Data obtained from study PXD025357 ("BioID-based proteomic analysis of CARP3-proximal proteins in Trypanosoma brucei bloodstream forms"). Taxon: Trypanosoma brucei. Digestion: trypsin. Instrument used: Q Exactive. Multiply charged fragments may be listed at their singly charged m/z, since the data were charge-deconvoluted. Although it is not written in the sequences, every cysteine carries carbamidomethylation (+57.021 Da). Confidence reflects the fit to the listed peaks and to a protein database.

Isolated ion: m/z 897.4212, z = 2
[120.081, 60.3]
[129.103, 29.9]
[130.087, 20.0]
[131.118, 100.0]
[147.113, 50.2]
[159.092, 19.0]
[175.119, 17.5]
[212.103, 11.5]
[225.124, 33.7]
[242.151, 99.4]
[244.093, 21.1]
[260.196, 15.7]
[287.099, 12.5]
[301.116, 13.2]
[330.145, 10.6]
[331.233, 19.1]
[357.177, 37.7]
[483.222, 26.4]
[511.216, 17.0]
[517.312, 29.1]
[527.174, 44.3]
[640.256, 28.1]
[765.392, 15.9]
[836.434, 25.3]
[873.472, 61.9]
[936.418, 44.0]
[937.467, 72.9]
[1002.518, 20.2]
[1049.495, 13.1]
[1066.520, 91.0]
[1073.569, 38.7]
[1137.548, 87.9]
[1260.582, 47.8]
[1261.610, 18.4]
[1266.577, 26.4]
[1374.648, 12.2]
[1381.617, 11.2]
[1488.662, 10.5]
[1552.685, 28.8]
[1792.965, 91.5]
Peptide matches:
#1 LQDGNEAETATM[+15.9949]WAIK (confident)
PTMs: oxidation on M12 | Formula: C76H120N20O28S | Theoretical neutral mass: 1792.8302 Da | Precursor mass error: -1.3 ppm | Matched intensity: 56% | Bond coverage: 11 of 15 | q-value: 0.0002 | Protein match: 9,11-endoperoxide prostaglandin H2 reductase (Q9GV41) | Organism: Trypanosoma brucei | Measured neutral mass: 1792.828 Da
Interpreted peaks:
147.113  y_1 +K
260.196  y_2 +I
331.233  y_3 +A
517.312  y_4 +W
765.392  y_6 +TM[+15.9949]
836.434  y_7 +A
937.467  y_8 +T
1066.520  y_9 +E
1137.548  y_10 +A
1552.685  y_14
242.151  b_2 +LQ
357.177  b_3 +D
129.103  y_1-H2O
130.087  y_1-NH3
1002.518  y_9-CH4SO
1049.495  y_9-NH3
225.124  b_2-NH3
511.216  b_5-NH3
640.256  b_6-NH3
244.093  QD internal
287.099  DGN internal
301.116  QDG internal
159.092  imm. W